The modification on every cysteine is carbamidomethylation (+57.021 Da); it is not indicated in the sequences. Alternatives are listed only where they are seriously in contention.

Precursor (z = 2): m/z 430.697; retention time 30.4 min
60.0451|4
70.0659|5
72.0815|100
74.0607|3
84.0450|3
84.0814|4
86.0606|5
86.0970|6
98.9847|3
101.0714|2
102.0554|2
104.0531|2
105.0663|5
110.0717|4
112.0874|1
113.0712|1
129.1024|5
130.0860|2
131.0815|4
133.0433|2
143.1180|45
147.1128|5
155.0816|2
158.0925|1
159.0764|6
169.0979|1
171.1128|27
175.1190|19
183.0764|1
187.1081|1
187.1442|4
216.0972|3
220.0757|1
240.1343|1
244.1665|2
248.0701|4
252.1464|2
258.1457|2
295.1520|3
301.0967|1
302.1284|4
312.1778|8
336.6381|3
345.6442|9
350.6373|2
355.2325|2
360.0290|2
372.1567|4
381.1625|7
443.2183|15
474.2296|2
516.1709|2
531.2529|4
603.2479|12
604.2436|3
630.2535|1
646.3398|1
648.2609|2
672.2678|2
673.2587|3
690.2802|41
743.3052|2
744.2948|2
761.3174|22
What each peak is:
- imm. S, 60.0451
- imm. V, 72.0815
- imm. M, 104.0531
- imm. H, 110.0717
- imm. R-NH3, 112.0874
- internal AS-CO, 131.0815
- imm. C(cam), 133.0433
- a2, 143.1180
- y1-NH3, 158.0925
- internal AS, 159.0764
- b2, 171.1128
- y1, 175.1190
- internal SC-CO, 220.0757
- b3-H2O, 240.1343
- internal SC, 248.0701
- b3, 258.1457
- y2-NH3, 295.1520
- y4++, 302.1284
- y2, 312.1778
- y5-H2O++, 336.6381
- y5++, 345.6442
- y6-H2O++, 372.1567
- y6++, 381.1625
- y3, 443.2183
- internal SCMH, 516.1709
- y4, 603.2479
- y5-H2O, 672.2678
- y5-NH3, 673.2587
- y5, 690.2802
- y6-H2O, 743.3052
- y6-NH3, 744.2948
- y6, 761.3174
Interpretation: VASCMHR, probability 99%
Chemical formula: C33H57N13O10S2
Explained intensity: 81%
Cleavages seen: 6 of 6
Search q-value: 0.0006
From protein: Calcium/calmodulin-dependent protein kinase type II subunit alpha (Camk2a, P11798)
Protein positions: 277-283
Taxon: Mus musculus
Observed mass: 859.379 Da
Specificity: one end was not made by the enzyme

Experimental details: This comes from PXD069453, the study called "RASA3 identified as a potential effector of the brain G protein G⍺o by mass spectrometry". The sample was taken from Mus musculus. Experimental condition: material: whole brain lysate immunoprecipitate; treatment: control IgG IP; extract: gel plug in-gel tryptic digest. Protease for the digest: trypsin. MS used: Q Exactive Plus.